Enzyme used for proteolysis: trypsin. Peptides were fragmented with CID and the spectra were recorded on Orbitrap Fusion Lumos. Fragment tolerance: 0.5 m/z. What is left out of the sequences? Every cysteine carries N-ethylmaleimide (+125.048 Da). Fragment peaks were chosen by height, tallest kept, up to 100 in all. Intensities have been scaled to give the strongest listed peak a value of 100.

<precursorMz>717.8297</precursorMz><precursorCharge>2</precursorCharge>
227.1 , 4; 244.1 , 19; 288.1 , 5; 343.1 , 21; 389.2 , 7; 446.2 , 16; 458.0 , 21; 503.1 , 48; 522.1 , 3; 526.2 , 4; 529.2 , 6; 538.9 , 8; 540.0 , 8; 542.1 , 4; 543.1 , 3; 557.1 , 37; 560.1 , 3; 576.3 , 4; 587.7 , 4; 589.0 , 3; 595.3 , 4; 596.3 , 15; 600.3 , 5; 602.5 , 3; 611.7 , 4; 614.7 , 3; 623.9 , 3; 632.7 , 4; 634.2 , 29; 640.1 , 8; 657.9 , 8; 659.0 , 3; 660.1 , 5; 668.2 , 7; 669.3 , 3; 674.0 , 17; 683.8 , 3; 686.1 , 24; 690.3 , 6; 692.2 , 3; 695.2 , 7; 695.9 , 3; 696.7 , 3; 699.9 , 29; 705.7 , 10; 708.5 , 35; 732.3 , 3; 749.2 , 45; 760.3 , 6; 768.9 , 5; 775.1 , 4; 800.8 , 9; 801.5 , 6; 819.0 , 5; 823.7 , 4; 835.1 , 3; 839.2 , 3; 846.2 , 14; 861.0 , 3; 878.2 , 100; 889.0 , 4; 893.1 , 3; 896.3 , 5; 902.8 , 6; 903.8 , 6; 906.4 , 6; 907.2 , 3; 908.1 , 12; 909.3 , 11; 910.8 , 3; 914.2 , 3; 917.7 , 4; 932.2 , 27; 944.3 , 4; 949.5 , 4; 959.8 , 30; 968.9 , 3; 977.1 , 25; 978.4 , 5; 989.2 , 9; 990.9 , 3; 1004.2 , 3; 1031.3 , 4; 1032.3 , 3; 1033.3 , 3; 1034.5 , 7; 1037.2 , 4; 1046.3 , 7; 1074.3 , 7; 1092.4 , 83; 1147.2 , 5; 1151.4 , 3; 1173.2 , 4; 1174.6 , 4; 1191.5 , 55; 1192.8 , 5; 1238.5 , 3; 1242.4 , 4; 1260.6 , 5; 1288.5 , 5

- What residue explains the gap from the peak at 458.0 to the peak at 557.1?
  For a gap of 99.1, the match is valine (V), with residue mass 99.1.

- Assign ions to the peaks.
    288.1 y2 +LR
  389.2 y3 +T
  446.2 y4 +G
  503.1 y5 +G
  634.2 y6 +M
  749.2 y7 +D
  878.2 y8 +E
  1092.4 y10 +DV
  1191.5 y11 +V
  596.3 y11++
  244.1 b2 +DQ
  343.1 b3 +V
  458.0 b4 +D
  557.1 b5 +V
  686.1 b6 +E
  932.2 b8 +DM
  989.2 b9 +G
  1046.3 b10 +G
  1147.2 b11 +T
  732.3 y7-NH3
  1074.3 y10-H2O
  668.2 b6-H2O
  914.2 b8-H2O
  1242.4 b12-H2O
  708.5 parent-H2O++
  669.3 b6-H2O isotope

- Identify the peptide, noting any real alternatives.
  1. DQVDVEDMGGTLR (99%)

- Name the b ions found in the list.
  b2, b3, b4, b5, b6, b8, b9, b10 and b11.

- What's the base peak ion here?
  m/z 878.2 is labelled y8, which refers to the last 8 residues (EDMGGTLR), charge 1+.

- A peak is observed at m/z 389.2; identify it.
  m/z 389.2 is assigned as y3, that is, the last 3 residues (TLR), charge 1+.